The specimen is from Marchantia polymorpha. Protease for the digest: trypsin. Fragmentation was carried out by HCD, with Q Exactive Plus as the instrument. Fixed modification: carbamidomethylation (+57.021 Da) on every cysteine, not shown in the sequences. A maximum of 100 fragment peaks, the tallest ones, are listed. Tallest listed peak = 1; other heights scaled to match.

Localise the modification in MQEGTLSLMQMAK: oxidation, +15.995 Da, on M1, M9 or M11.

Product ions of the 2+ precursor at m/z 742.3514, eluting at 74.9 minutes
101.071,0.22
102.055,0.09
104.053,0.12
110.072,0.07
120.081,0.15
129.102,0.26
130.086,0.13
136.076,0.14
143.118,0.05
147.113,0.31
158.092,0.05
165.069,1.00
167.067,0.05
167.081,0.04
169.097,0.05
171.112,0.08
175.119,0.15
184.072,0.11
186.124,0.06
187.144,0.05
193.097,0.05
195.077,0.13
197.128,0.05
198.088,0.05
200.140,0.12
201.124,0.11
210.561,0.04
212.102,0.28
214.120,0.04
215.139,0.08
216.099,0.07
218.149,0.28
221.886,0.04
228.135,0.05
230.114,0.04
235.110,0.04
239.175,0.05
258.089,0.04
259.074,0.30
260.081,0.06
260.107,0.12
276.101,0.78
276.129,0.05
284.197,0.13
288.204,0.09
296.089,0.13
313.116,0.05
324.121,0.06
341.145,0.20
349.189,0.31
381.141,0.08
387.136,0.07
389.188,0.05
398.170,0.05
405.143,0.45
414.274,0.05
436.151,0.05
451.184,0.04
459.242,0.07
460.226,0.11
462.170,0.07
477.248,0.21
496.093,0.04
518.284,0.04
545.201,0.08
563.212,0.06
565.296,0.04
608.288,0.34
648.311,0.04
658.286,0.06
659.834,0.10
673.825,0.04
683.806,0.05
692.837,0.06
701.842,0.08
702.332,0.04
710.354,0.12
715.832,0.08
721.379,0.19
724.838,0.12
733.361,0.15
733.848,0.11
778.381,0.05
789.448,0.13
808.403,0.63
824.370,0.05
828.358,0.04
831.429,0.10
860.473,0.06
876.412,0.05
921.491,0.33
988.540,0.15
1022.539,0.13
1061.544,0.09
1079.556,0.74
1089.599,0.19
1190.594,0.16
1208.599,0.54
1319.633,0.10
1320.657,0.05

Evidence: b2 at 276.101, y7 at 808.403 and y10 at 1079.556. Fits M1. Does not fit M9. M1 accounts for b2 at 276.101, y7 at 808.403 and y10 at 1079.556, which M11 cannot do. Site: M1. Peptide: M[+15.9949]QEGTLSLMQMAK.

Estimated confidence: confident
Annotation: {"101.07": "imm. Q", "102.06": "imm. E", "104.05": "imm. M", "129.10": "y1-H2O", "130.09": "y1-NH3", "147.11": "y1", "187.14": "int(TL-CO)", "197.13": "int(TL-H2O)", "200.14": "y2-H2O", "201.12": "y2-NH3", "212.10": "b2-CH4SO", "215.14": "int(TL)", "218.15": "y2", "258.09": "b2-H2O", "259.07": "b2-NH3", "260.11": "int(MQ)", "276.10": "b2", "341.15": "b3-CH4SO", "349.19": "y3", "387.14": "b3-H2O", "405.14": "b3", "460.23": "y4-NH3", "477.25": "y4", "545.20": "b5-H2O", "563.21": "b5", "608.29": "y5", "658.29": "b6-H2O", "659.83": "y12-H2O^2", "710.35": "parent-CH4SO^2", "721.38": "y6", "808.40": "y7", "876.41": "b8", "921.49": "y8", "1022.54": "y9", "1061.54": "y10-H2O", "1079.56": "y10", "1190.59": "y11-H2O", "1208.60": "y11", "1319.63": "y12-NH3"}